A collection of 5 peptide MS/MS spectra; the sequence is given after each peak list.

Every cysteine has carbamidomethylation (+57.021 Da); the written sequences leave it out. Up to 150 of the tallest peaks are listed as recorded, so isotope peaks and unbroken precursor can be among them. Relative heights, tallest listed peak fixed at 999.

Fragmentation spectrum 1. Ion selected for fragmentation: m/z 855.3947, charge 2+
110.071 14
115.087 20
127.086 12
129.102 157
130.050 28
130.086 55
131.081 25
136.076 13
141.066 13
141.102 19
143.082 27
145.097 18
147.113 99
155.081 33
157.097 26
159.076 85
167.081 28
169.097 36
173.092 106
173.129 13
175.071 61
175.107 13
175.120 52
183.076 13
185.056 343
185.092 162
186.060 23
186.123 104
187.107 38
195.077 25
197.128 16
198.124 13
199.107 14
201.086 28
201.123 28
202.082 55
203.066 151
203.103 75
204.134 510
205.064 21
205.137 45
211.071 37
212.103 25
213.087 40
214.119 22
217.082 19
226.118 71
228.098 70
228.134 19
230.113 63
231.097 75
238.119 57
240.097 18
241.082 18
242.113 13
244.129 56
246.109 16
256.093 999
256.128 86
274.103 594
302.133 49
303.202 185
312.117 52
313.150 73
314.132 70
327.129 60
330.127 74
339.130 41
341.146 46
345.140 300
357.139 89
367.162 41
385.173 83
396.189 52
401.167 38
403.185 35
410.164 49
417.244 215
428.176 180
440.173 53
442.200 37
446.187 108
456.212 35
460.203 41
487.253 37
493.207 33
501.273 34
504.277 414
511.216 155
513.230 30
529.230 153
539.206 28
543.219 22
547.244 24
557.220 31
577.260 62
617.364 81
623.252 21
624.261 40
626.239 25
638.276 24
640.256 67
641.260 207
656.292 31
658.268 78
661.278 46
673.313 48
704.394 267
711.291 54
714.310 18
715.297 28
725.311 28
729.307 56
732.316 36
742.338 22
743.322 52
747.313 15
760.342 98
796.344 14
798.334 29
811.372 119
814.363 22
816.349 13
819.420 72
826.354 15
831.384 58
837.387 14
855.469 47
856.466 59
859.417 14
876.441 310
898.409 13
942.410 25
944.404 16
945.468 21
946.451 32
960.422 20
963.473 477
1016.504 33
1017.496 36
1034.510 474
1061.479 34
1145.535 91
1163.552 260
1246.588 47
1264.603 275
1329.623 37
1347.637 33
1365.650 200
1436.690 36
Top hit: DSAATTEASGDSLSNVGK 99%
Bond coverage: 16 of 17
Species: Spodoptera frugiperda
Neutral mass: 1708.775 Da
Assignments:
115.087 internal-AA-CO
129.102 y1-H2O
130.086 y1-NH3
131.081 internal-SA-CO
141.066 internal-SA-H2O
143.082 internal-AA
145.097 internal-AT-CO
147.113 y1
155.081 internal-AT-H2O
157.097 internal-VG
159.076 internal-SA
173.092 internal-AT
173.129 internal-SL-CO
175.071 a2
175.107 internal-TT-CO
183.076 internal-EA-H2O
185.056 b2-H2O
185.092 internal-TT-H2O
186.060 b2-H2O 13C
186.123 y2-H2O
187.107 y2-NH3
201.086 internal-EA
201.123 internal-SL
202.082 internal-SN
203.066 b2
203.103 internal-TT
204.134 y2
205.137 y2 13C
212.103 internal-SAA-H2O
213.087 internal-TE-H2O
214.119 internal-NV
226.118 internal-AAT-H2O
230.113 internal-SAA
231.097 internal-TE
244.129 internal-AAT
246.109 a3
256.093 b3-H2O
274.103 b3
302.133 internal-TEA
303.202 y3
327.129 b4-H2O
345.140 b4
403.185 internal-ATTE
417.244 y4
428.176 b5-H2O
446.187 b5
487.253 y5-NH3
504.277 y5
529.230 b6-H2O
617.364 y6
658.268 b7-H2O
704.394 y7
729.307 b8-H2O
747.313 b8
819.420 y8
859.417 y9-NH3
876.441 y9
945.468 y10-H2O
946.451 y10-NH3
963.473 y10
1016.504 y11-H2O
1034.510 y11
1145.535 y12-H2O
1163.552 y12
1246.588 y13-H2O
1264.603 y13
1347.637 y14-H2O
1365.650 y14
1436.690 y15

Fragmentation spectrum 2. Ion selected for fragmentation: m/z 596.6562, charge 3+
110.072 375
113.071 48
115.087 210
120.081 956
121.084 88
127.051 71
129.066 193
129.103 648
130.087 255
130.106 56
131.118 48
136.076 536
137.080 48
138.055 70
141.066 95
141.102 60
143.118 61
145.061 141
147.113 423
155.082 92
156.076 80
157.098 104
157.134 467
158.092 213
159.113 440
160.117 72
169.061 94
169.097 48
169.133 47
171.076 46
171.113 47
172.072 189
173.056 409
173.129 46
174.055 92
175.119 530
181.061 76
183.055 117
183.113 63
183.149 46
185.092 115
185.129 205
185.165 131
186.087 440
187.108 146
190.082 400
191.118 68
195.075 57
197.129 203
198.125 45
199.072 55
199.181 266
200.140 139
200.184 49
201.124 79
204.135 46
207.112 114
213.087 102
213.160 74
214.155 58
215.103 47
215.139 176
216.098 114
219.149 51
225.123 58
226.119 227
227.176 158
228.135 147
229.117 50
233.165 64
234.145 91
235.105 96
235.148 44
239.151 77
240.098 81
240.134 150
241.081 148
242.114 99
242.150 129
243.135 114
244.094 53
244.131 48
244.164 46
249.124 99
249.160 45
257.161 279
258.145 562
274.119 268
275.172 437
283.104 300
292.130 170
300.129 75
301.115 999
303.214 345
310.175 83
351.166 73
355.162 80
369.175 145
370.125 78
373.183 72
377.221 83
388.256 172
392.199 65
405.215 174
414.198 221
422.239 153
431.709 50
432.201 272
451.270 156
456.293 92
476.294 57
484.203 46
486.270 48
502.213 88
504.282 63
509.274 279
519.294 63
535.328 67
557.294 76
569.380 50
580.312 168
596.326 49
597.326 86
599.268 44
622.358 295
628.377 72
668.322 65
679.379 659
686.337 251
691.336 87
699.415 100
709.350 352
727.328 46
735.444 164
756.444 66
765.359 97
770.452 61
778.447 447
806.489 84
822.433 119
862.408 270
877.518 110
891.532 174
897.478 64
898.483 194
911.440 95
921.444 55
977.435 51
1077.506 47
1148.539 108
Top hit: ALKEDEPQAALLSFQK 99%
Bond coverage: 11 of 15
Neutral mass: 1786.947 Da
Assignments:
120.081 imm. F
121.084 imm. F 13C
129.103 y1-H2O
130.087 y1-NH3
130.106 y1-H2O 13C
147.113 y1
157.134 a2
185.129 b2
257.161 y2-H2O
258.145 y2-NH3
275.172 y2
355.162 internal-EPQ
392.199 b7++
405.215 y3-NH3
422.239 y3
502.213 internal-KEDE
509.274 y4
557.294 b5
622.358 y5
668.322 b6-H2O
686.337 b6
735.444 y6
877.518 y8
911.440 b8

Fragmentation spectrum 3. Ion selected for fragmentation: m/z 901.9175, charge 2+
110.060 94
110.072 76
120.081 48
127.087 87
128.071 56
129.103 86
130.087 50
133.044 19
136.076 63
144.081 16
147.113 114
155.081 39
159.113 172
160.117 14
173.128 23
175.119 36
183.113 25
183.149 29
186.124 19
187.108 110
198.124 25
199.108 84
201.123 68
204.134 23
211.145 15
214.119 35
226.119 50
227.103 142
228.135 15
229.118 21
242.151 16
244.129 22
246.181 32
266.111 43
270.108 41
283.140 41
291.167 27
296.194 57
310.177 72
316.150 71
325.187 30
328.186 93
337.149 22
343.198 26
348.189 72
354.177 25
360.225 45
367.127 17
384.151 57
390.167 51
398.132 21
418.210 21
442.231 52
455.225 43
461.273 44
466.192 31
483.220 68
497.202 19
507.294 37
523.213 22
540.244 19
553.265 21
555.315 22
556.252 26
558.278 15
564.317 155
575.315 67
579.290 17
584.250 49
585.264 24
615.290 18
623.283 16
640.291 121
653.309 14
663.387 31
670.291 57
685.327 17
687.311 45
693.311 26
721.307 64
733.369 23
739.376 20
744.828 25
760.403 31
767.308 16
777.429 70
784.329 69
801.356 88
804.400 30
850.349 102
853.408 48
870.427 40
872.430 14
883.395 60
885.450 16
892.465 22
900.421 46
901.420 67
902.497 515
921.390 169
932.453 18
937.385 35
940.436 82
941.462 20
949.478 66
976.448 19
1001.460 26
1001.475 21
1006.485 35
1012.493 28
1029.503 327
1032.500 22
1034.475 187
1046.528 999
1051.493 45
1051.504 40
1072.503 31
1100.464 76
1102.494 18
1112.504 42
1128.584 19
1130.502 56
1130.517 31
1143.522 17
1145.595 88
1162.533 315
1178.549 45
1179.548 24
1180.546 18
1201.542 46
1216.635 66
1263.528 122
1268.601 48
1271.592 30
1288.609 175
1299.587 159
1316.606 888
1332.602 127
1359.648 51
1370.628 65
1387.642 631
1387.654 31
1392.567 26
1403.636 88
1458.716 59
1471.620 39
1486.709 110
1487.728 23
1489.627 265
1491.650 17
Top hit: LSLPEYCSNVSNEYK 90%
Bond coverage: 11 of 14
Species: Spodoptera frugiperda
Neutral mass: 1801.820 Da
Assignments:
129.103 y1-H2O
130.087 y1-NH3
133.044 imm. C(cam)
136.076 imm. Y
147.113 y1
173.128 a2
183.113 b2-H2O
201.123 b2
296.194 b3-H2O
310.177 y2
553.265 y4
640.291 y5
853.408 y7
940.436 y8
1100.464 y9
1263.528 y10
1392.567 y11
1471.620 y12-H2O
1489.627 y12

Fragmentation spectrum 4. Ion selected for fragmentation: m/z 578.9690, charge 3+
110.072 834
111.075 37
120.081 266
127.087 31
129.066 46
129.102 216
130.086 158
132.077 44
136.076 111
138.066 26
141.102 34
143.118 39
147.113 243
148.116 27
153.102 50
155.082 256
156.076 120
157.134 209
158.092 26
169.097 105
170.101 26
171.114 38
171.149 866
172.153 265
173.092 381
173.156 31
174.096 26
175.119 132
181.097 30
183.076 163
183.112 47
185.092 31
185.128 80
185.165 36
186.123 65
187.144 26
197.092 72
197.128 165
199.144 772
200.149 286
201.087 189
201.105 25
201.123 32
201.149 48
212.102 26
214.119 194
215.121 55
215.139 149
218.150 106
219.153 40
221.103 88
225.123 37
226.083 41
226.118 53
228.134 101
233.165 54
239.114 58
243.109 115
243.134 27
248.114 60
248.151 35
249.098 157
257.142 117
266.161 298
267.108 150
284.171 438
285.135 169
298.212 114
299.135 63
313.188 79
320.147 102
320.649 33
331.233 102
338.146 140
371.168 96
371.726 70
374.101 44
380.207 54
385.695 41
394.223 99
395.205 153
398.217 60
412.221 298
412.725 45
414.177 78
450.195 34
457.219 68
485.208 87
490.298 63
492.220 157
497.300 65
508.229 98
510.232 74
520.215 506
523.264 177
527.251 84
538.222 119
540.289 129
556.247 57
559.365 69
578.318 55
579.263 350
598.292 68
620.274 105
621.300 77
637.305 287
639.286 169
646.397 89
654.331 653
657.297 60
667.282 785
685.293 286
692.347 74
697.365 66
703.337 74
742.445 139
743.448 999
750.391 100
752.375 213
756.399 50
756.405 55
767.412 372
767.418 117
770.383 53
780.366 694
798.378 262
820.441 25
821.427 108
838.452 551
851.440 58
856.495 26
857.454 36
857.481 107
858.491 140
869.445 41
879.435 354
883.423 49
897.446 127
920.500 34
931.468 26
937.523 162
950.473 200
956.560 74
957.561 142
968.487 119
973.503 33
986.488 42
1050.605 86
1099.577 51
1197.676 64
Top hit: EAAEHFLVALNQQHK 99%
Bond coverage: 10 of 14
Neutral mass: 1733.885 Da
Assignments:
110.072 imm. H
111.075 imm. H 13C
120.081 imm. F
129.102 y1-H2O
130.086 y1-NH3
143.118 internal-VA-CO
147.113 y1
148.116 y1 13C
157.134 internal-AL-CO
171.114 internal-VA
173.092 a2
174.096 a2 13C
183.076 b2-H2O
185.128 internal-AL
201.087 b2
228.134 internal-LN
239.114 internal-EH-CO
243.109 internal-NQ
249.098 internal-EH-H2O
257.142 internal-HF-CO
266.161 y2-H2O
267.108 internal-EH
284.171 y2
285.135 internal-HF
338.146 internal-AEH
371.168 internal-NQQ
395.205 y3-NH3
398.217 internal-HFL
414.177 internal-EHF
508.229 internal-NQQH
510.232 a5
520.215 b5-H2O
523.264 y4-NH3
538.222 b5
540.289 y4
637.305 y5-NH3
654.331 y5
657.297 a6
667.282 b6-H2O
685.293 b6
750.391 y6-NH3
767.418 y6
770.383 a7
780.366 b7-H2O
798.378 b7
821.427 y7-NH3
838.452 y7
879.435 b8-H2O
897.446 b8
920.500 y8-NH3
937.523 y8
950.473 b9-H2O
968.487 b9
1050.605 y9
1197.676 y10

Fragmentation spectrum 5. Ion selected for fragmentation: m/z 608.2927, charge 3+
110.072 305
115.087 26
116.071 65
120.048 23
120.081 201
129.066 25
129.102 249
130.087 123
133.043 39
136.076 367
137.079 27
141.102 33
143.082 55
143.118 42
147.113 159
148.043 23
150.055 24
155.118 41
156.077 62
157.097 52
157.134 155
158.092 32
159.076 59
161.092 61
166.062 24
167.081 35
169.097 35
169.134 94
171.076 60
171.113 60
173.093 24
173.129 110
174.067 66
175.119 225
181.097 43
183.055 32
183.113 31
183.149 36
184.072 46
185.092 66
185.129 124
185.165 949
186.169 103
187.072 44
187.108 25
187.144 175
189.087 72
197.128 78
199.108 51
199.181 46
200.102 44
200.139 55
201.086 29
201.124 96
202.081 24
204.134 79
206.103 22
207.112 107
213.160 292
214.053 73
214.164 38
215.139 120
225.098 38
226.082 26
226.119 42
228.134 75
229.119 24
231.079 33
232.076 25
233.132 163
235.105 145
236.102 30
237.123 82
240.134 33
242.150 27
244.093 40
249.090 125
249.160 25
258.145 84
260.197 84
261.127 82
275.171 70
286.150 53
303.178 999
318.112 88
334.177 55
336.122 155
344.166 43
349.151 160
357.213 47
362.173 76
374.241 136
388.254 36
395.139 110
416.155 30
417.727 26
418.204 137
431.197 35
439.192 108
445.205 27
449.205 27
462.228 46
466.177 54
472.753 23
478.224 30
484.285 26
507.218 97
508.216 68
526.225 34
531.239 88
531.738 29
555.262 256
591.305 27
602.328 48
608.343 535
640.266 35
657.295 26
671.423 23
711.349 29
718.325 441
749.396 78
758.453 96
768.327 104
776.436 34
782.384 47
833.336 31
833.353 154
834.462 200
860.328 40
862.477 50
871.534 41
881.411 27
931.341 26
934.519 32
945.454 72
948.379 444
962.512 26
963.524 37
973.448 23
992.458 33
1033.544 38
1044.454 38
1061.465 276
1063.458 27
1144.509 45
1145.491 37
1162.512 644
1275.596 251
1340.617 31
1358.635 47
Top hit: VLSTM[Oxidation]ITLDDYHDQR 99%
Bond coverage: 11 of 14
Neutral mass: 1821.856 Da
Assignments:
110.072 imm. H
136.076 imm. Y
137.079 imm. Y 13C
158.092 y1-NH3
161.092 internal-ST-CO
171.076 internal-ST-H2O
173.129 internal-LS-CO
175.119 y1
183.113 internal-LS-H2O
185.165 a2
186.169 a2 13C
187.144 internal-IT-CO
189.087 internal-ST
197.128 internal-IT-H2O
201.124 internal-LS
213.160 b2
214.164 b2 13C
215.139 internal-IT
229.119 internal-LD
231.079 internal-TM[Oxidation]-H2O
233.132 internal-M[Oxidation]I-CO
244.093 internal-DQ
249.090 internal-TM[Oxidation]
261.127 internal-M[Oxidation]I
286.150 y2-NH3
303.178 y2
318.112 internal-STM[Oxidation]-H2O
336.122 internal-STM[Oxidation]
344.166 internal-TM[Oxidation]I-H2O
362.173 internal-TM[Oxidation]I
416.155 internal-DYH
418.204 y3
449.205 internal-LSTM[Oxidation]
466.177 y7-NH3++
531.239 y8++
531.738 y8++ 13C
555.262 y4
718.325 y5
833.353 y6
948.379 y7
1061.465 y8
1144.509 y9-H2O
1145.491 y9-NH3
1162.512 y9
1275.596 y10
1358.635 y11-CH4SO

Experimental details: Species in the dataset: Spodoptera frugiperda and Trichoplusia ni. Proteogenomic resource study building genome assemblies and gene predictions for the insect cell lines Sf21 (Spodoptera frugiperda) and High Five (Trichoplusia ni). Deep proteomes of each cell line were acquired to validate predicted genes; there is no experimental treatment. Enzyme used for proteolysis: trypsin. These are deconvoluted peaks, so an ion of higher charge, the precursor included, can appear at its 1+ m/z.